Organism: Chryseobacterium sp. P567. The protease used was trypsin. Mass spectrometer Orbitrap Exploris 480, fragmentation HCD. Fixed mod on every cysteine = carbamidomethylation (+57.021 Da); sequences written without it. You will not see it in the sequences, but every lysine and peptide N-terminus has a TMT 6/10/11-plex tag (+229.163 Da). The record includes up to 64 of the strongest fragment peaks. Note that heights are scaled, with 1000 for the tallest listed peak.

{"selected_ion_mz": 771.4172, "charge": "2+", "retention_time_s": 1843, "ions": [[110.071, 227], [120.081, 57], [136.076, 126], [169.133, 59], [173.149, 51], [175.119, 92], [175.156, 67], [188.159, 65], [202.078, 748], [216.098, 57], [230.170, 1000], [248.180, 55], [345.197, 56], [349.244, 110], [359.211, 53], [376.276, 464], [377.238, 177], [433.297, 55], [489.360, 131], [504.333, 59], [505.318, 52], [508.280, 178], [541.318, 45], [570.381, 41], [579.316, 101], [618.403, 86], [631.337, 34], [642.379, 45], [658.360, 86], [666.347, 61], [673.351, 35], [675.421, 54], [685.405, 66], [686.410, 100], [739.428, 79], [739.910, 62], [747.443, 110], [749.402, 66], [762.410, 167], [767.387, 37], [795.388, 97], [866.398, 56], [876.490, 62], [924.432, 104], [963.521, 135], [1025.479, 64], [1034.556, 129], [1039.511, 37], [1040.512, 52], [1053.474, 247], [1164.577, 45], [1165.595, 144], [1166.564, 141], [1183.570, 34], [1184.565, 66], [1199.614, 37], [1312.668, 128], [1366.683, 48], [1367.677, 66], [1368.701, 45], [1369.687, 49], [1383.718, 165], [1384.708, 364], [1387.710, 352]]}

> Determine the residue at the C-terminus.
Lysine, i.e. K.

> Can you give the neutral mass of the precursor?
Taking the proton mass 1.00728 off the m/z and then multiplying by 2 gives 1540.820 Da.

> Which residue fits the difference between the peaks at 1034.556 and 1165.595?
The two peaks differ by 131.039; this matches methionine (M), residue mass 131.040.

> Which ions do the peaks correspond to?
imm(F) at 120.081; cleaved tag at 230.170; a1 at 349.244; y1 at 376.276; b1 at 377.238; y2 at 489.360; b2 at 508.280; b3 at 579.316; y3 at 618.403; b4 at 666.347; y4 at 747.443; precursor-18^2+ at 762.410; b5 at 795.388; y5 at 876.490; b6 at 924.432; y6 at 963.521; a7 at 1025.479; y7 at 1034.556; b7 at 1053.474; y8 at 1165.595; b8 at 1166.564

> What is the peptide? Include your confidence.
1) FMASEEEIK	99%